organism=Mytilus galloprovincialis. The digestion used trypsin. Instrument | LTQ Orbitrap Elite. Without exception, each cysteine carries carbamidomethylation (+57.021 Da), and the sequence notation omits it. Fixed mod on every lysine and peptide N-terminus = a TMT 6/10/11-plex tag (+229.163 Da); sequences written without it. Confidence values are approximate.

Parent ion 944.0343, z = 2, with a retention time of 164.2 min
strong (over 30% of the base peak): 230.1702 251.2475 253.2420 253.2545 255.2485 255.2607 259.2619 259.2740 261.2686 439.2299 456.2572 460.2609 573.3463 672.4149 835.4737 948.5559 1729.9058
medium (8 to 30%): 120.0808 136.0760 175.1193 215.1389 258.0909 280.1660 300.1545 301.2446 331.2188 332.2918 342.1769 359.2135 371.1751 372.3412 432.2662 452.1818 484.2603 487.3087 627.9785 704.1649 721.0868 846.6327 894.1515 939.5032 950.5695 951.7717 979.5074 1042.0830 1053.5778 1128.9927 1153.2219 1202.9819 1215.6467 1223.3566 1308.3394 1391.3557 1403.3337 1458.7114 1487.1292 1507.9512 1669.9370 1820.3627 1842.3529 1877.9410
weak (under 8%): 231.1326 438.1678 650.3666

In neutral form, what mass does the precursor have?
Neutral mass: 1886.054 Da; formula: (m/z − 1.00728) × 2.

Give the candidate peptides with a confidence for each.
* ETLVYIPCIIPPSR | 99%

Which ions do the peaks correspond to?
- 175.12: y1
- 456.26: y4
- 939.50: y8
- 1215.65: y10
- 359.21: b1
- 460.26: b2
- 573.35: b3
- 672.41: b4
- 835.47: b5
- 948.56: b6
- 342.18: y3-NH3
- 439.23: y4-NH3
- 331.22: a1
- 432.27: a2
- 371.18: int IPC
- 484.26: int IPCI
- 136.08: imm(Y)
- 230.17: intact tag

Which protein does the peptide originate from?
Selenium-binding protein 1 (MGAL_10B044391, A0A8B6CLA2), residues 29 to 42; it is shared, with other genes numbering 1.

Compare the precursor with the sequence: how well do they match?
The calculated m/z is 944.0342, so the error is +0.1 ppm.

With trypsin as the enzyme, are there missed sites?
The peptide contains none.